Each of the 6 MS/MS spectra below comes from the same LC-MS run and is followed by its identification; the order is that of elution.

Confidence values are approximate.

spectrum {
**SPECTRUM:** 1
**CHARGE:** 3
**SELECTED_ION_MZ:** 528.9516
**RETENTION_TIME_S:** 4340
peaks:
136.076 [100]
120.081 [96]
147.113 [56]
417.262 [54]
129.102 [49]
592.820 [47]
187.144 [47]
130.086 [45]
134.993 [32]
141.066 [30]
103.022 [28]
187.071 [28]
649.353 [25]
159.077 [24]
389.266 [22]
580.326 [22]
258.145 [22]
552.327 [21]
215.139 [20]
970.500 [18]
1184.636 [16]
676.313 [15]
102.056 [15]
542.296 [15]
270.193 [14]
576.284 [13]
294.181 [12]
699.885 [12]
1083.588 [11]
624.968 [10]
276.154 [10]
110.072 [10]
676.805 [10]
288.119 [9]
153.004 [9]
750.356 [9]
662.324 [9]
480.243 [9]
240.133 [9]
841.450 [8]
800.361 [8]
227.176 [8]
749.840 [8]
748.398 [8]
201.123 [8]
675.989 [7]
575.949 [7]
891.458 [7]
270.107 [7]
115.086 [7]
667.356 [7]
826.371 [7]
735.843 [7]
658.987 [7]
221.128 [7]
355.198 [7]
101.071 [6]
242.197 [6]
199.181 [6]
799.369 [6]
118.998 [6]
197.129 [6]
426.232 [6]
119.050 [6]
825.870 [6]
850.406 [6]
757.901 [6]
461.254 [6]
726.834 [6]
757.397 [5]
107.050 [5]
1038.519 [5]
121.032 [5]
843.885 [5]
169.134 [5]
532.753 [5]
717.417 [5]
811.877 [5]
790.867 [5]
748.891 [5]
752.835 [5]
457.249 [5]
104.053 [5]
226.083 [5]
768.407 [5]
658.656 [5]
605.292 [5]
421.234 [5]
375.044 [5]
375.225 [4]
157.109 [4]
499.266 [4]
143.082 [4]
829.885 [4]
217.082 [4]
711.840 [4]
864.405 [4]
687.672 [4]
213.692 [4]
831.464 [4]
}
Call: ADTLTLEERVYFK
Estimated probability: 0.90
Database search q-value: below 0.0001 | From protein: Septin-9 (Septin9, Q80UG5) | Species: Mus musculus | Precursor neutral mass: 1583.833 Da
Ions assigned: 102.056 (immonium E), 120.081 (immonium F), 129.102 (y(1)-H2O), 130.086 (y(1)-NH3), 136.076 (immonium Y), 147.113 (y(1)), 159.077 (a(2)), 187.071 (b(2)), 187.144 (internal TL-CO), 197.129 (internal TL-H2O), 215.139 (internal TL), 217.082 (internal DT), 270.107 (b(3)-H2O), 288.119 (b(3)), 294.181 (y(2)), 421.234 (y(6)²⁺), 457.249 (y(3)), 542.296 (y(8)²⁺), 592.820 (y(9)²⁺), 649.353 (y(10)²⁺), 699.885 (y(11)²⁺), 748.398 (y(12)-H2O²⁺), 748.891 (y(12)-NH3²⁺), 757.397 (y(12)²⁺), 757.901 (y(12)²⁺ M+1), 841.450 (y(6)), 970.500 (y(7)), 1083.588 (y(8)), 1184.636 (y(9))

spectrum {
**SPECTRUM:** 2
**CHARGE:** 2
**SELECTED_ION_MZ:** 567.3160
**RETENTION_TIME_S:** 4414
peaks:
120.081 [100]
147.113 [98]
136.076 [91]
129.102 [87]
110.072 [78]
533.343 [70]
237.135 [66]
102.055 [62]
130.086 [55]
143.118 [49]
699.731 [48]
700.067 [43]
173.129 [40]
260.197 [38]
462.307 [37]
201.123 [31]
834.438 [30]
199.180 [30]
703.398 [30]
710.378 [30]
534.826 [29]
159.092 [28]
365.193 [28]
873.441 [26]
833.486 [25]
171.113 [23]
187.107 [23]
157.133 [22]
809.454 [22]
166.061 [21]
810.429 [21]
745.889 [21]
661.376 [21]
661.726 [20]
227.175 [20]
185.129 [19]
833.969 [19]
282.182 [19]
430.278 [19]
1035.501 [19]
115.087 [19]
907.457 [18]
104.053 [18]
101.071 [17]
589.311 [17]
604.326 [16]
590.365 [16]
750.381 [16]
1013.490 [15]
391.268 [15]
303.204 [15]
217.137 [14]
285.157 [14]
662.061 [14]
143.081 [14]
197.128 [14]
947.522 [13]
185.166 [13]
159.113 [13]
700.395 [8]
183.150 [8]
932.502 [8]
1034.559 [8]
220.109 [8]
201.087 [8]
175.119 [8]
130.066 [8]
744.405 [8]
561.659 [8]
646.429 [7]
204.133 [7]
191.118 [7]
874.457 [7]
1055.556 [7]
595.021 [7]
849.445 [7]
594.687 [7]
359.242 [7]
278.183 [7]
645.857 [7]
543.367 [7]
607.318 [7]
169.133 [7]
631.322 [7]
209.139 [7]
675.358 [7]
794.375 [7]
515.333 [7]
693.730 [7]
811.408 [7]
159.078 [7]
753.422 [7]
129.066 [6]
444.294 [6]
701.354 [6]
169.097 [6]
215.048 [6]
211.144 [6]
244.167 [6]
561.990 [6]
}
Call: VSIMVSVDGVK
Estimated probability: 0.99
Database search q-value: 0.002 | From protein: Carboxyl-terminal PDZ ligand of neuronal nitric oxide synthase protein (Nos1ap, Q9D3A8) | Species: Mus musculus | Precursor neutral mass: 1132.617 Da
Ions assigned: 104.053 (immonium M), 129.102 (y(1)-H2O), 130.086 (y(1)-NH3), 147.113 (y(1)), 159.113 (a(2)), 169.097 (b(2)-H2O), 187.107 (b(2)), 282.182 (b(3)-H2O), 303.204 (y(3)), 604.326 (y(6)), 703.398 (y(7)), 834.438 (y(8)), 947.522 (y(9)), 1034.559 (y(10))

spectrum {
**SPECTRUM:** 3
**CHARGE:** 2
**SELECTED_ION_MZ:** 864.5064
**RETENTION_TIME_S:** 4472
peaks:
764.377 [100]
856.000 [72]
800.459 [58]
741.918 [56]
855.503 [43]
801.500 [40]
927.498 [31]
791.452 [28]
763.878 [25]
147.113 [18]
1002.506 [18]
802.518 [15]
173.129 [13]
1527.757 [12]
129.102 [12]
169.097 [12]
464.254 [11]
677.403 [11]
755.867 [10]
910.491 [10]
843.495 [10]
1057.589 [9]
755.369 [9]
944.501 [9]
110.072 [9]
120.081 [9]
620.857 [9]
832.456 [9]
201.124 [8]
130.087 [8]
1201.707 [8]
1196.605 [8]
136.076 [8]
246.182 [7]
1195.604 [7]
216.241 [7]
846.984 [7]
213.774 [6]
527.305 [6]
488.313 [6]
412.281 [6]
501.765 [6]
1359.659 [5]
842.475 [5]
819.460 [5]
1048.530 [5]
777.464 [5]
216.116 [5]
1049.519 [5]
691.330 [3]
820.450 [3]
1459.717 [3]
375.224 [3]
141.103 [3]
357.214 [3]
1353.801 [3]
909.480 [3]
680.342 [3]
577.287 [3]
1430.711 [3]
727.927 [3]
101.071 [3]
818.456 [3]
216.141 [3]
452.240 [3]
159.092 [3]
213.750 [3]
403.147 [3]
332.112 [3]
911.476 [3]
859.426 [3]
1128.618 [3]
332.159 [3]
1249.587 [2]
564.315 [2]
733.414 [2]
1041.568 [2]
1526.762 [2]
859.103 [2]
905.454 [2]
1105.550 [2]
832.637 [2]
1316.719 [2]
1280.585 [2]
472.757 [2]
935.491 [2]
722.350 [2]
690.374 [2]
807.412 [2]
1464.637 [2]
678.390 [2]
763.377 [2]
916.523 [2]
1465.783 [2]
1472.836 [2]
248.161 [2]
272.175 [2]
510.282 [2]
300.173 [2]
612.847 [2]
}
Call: VRRDLATDLSLIEVK
Estimated probability: 0.99
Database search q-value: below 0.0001 | From protein: Microtubule-associated protein 2 (Map2, P20357) | Species: Mus musculus | Precursor neutral mass: 1726.998 Da
Ions assigned: 129.102 (y(1)-H2O), 130.087 (y(1)-NH3), 147.113 (y(1)), 173.129 (internal LS-CO), 201.124 (internal LS), 246.182 (y(2)), 357.214 (y(3)-H2O), 375.224 (y(3)), 412.281 (b(3)), 464.254 (b(8)²⁺), 488.313 (y(4)), 510.282 (b(4)-NH3), 527.305 (b(4)), 564.315 (b(10)²⁺), 620.857 (b(11)²⁺), 677.403 (b(12)²⁺), 727.927 (y(13)-H2O²⁺), 733.414 (b(13)-NH3²⁺), 741.918 (b(13)²⁺), 791.452 (b(14)²⁺), 801.500 (y(7)), 855.503 (p-H2O²⁺), 856.000 (p-NH3²⁺), 909.480 (b(8)-H2O), 910.491 (b(8)-NH3), 916.523 (y(8)), 927.498 (b(8)), 1201.707 (y(11)), 1316.719 (y(12)), 1353.801 (b(12)), 1465.783 (b(13)-NH3), 1472.836 (y(13))

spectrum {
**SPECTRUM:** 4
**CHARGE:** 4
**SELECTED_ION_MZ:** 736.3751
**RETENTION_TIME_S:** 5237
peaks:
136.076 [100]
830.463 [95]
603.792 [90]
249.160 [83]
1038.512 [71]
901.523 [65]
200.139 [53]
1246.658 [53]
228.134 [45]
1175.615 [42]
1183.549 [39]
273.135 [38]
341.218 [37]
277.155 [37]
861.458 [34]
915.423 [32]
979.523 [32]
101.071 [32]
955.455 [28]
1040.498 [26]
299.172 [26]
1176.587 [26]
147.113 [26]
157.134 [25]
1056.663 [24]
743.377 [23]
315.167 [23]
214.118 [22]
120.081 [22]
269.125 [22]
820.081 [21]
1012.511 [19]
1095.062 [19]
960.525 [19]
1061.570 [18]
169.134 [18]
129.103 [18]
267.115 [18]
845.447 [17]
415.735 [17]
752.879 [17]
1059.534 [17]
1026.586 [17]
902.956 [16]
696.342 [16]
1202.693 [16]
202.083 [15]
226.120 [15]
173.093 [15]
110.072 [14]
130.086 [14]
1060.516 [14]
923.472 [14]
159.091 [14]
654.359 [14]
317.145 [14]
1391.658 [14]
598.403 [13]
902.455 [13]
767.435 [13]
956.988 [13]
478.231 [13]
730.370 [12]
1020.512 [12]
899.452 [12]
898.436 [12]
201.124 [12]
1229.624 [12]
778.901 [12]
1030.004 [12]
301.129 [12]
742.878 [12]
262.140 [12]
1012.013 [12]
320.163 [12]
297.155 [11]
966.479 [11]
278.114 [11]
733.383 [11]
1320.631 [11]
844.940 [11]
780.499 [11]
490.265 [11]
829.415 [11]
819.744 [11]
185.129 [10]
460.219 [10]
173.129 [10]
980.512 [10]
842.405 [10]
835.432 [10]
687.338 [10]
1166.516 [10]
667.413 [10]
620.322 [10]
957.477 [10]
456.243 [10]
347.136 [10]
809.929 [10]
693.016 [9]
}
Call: IYNSIYIGSQDALIAHYPRIYNDDK
Estimated probability: 0.99
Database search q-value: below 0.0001 | From protein: Splicing factor 3B subunit 1 (Sf3b1, Q99NB9) | Species: Mus musculus | Precursor neutral mass: 2941.471 Da
Ions assigned: 101.071 (immonium Q), 110.072 (immonium H), 129.103 (y(1)-H2O), 130.086 (y(1)-NH3), 136.076 (immonium Y), 147.113 (y(1)), 249.160 (a(2)), 262.140 (y(2)), 277.155 (b(2)), 297.155 (internal NSI-H2O), 315.167 (internal NSI), 460.219 (b(4)-H2O), 478.231 (b(4)), 687.338 (y(11)-H2O²⁺), 696.342 (y(11)²⁺), 730.370 (y(19)³⁺), 752.879 (y(12)²⁺), 844.940 (y(14)²⁺), 845.447 (y(14)²⁺ M+1), 902.455 (y(15)²⁺), 902.956 (y(15)²⁺ M+1), 923.472 (y(7)), 957.477 (y(16)-H2O²⁺), 966.479 (y(16)²⁺), 1020.512 (y(8)), 1030.004 (y(18)-NH3²⁺), 1038.512 (y(18)²⁺), 1095.062 (y(19)²⁺), 1176.587 (y(20)²⁺), 1320.631 (y(10)), 1391.658 (y(11))
Likely co-fragmented peptide: TSQVYLIVQVPPK, charge 2, m/z 736.44; its peaks: 317.145 (b(3)), 341.218 (y(3)), 667.413 (y(6)), 780.499 (y(7))

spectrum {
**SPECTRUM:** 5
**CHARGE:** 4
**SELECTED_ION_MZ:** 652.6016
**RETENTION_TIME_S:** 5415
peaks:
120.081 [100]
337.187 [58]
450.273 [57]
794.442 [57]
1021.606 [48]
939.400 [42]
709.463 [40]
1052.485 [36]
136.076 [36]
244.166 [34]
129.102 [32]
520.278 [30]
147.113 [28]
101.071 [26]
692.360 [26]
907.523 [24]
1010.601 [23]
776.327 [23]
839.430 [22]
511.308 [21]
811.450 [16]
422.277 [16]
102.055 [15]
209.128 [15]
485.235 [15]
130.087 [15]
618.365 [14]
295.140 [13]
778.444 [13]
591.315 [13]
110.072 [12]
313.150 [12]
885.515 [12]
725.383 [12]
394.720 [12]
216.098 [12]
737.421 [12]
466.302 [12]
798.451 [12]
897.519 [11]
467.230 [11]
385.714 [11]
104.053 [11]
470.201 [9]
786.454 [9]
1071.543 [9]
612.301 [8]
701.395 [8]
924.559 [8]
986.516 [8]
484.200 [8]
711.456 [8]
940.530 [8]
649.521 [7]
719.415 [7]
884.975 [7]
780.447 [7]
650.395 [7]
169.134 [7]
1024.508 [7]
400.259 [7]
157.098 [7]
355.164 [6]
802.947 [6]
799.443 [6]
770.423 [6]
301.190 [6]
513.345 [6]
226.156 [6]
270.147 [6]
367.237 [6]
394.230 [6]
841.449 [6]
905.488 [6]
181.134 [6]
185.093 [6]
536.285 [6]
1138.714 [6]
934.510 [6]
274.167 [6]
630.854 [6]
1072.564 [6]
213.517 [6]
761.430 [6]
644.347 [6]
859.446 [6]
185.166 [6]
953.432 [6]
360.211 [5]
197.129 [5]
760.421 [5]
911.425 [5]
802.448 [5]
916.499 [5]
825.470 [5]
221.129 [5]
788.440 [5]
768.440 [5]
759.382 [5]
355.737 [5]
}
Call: VLRVNESVIKPEQEFFTAPFEK
Estimated probability: 0.90
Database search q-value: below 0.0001 | From protein: Anoctamin-6 (Ano6, Q6P9J9) | Species: Mus musculus | Precursor neutral mass: 2606.377 Da
Ions assigned: 101.071 (immonium Q), 102.055 (immonium E), 120.081 (immonium F), 129.102 (y(1)-H2O), 130.087 (y(1)-NH3), 147.113 (y(1)), 185.166 (a(2)), 226.156 (b(4)-NH3²⁺), 270.147 (internal TAP), 355.164 (internal PEQ), 467.230 (internal FFTA), 485.235 (y(8)-NH3²⁺), 520.278 (y(4)), 591.315 (y(5)), 692.360 (y(6)), 780.447 (b(7)-H2O), 798.451 (b(7)), 802.448 (b(14)-H2O²⁺), 802.947 (b(14)-NH3²⁺), 811.450 (b(14)²⁺), 839.430 (y(7)), 884.975 (b(15)²⁺), 897.519 (b(8)), 905.488 (y(15)²⁺), 1010.601 (b(9))

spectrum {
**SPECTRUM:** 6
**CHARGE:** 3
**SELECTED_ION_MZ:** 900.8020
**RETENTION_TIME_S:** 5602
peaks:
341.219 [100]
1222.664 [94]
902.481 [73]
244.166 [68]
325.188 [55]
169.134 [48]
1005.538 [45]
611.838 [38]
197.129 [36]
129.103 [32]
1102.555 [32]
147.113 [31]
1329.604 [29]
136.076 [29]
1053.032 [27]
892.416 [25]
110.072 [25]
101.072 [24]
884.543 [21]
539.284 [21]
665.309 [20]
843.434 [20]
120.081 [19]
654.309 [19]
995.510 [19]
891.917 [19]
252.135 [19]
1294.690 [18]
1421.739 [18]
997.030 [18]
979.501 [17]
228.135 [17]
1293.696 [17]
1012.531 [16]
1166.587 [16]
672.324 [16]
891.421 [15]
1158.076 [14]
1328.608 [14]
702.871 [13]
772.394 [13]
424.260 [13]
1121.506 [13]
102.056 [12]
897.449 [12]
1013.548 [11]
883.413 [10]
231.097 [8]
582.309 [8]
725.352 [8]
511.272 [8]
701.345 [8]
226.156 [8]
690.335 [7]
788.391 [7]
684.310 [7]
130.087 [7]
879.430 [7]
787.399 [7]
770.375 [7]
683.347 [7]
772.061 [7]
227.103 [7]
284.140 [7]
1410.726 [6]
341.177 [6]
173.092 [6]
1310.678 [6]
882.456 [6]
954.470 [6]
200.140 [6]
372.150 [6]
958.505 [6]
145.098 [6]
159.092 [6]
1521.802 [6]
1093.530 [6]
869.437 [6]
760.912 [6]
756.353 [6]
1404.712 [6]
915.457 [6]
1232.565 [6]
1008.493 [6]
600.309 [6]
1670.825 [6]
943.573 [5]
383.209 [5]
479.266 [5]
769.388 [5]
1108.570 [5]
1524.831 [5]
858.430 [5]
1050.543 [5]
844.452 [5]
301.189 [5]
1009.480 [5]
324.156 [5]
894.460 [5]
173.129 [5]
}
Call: ATPVQVDGEPWVQAPGHMIISATAPK
Estimated probability: 0.90
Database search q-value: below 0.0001 | From protein: Diacylglycerol kinase theta (Dgkq, Q6P5E8) | Species: Mus musculus | Precursor neutral mass: 2699.384 Da
Ions assigned: 101.072 (immonium Q), 102.056 (immonium E), 110.072 (immonium H), 129.103 (y(1)-H2O), 130.087 (y(1)-NH3), 145.098 (a(2)), 147.113 (y(1)), 159.092 (immonium W), 173.092 (b(2)), 226.156 (y(2)-H2O), 244.166 (y(2)), 252.135 (b(3)-H2O), 325.188 (internal PVQ), 383.209 (internal PWV), 479.266 (b(5)-H2O), 539.284 (internal PVQVD), 611.838 (y(12)²⁺), 702.871 (y(14)-NH3²⁺), 760.912 (y(15)²⁺), 843.434 (y(24)³⁺), 869.437 (a(9)), 879.430 (b(9)-H2O), 897.449 (b(9)), 902.481 (y(17)²⁺), 958.505 (y(18)-NH3²⁺), 995.510 (y(19)²⁺), 1053.032 (y(20)²⁺), 1102.555 (y(21)²⁺), 1108.570 (y(11)-NH3), 1158.076 (y(22)-NH3²⁺), 1166.587 (y(22)²⁺), 1222.664 (y(12)), 1293.696 (y(13)), 1294.690 (y(13) M+1), 1404.712 (y(14)-NH3), 1421.739 (y(14))

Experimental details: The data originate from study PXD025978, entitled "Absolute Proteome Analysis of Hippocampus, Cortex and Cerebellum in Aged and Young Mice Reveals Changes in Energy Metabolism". Taxonomy: Mus musculus. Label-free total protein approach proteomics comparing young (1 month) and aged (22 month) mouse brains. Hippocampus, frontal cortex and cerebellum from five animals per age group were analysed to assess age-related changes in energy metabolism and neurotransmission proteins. The sample: strain: C57BL/10J; extract: SDS lysate, MED FASP LysC and trypsin digest. Digestion was done with trypsin. Fragmentation by HCD; spectra measured on Q Exactive HF.